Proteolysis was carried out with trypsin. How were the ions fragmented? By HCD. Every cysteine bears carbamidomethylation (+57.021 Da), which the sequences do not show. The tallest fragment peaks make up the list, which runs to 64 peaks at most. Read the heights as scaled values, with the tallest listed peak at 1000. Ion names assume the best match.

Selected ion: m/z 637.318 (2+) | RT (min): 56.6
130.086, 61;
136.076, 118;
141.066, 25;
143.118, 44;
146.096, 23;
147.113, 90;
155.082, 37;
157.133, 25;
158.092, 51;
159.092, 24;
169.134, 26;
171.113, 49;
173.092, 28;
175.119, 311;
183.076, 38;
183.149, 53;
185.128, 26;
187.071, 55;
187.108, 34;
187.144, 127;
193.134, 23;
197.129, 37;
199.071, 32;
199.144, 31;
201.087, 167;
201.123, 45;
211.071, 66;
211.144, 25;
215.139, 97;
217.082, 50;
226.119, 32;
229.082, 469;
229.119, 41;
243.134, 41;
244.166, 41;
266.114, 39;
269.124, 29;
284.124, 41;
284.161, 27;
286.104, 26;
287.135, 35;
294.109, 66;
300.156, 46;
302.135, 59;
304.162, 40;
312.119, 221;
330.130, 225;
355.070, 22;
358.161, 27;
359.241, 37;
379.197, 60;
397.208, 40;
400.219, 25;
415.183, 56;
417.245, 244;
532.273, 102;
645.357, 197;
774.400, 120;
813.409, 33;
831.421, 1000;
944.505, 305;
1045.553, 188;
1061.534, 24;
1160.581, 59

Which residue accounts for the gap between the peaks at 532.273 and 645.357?
The difference is 113.084, which corresponds to leucine or isoleucine (L/I), residue mass 113.084.

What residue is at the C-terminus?
Arginine (R)

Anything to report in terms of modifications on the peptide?
Yes, this peptide has acetylation on the N-terminus.

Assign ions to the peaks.
175.119 [y1+]; 304.162 [y2+]; 417.245 [y3+]; 532.273 [y4+]; 645.357 [y5+]; 774.400 [y6+]; 831.421 [y7+]; 944.505 [y8+]; 1045.553 [y9+]; 1160.581 [y10+]; 229.082 [b2+]; 330.130 [b3+]; 158.092 [y1-NH3+]; 287.135 [y2-NH3+]; 400.219 [y3-NH3+]; 813.409 [y7-H2O+]; 211.071 [b2-H2O+]; 312.119 [b3-H2O+]; 201.087 [a2+]; 302.135 [a3+]; 143.118 [internal LG-CO]; 171.113 [internal LG]; 187.071 [internal GE]; 187.144 [internal TL-CO]; 197.129 [internal TL-H2O]; 199.071 [internal DT-H2O]; 201.123 [internal LD-CO]; 215.139 [internal TL]; 217.082 [internal DT]; 229.119 [internal LD]; 243.134 [internal EL]; 300.156 [internal LGE]; 358.161 [internal ELD]; 415.183 [internal GELD]

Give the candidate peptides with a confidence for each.
[Acetyl]-ADTLGELDLER (99%)

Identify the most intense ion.
m/z 831.421 is identified as y7+, representing the last 7 residues (GELDLER), charge 1+.

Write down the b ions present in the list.
b2 and b3.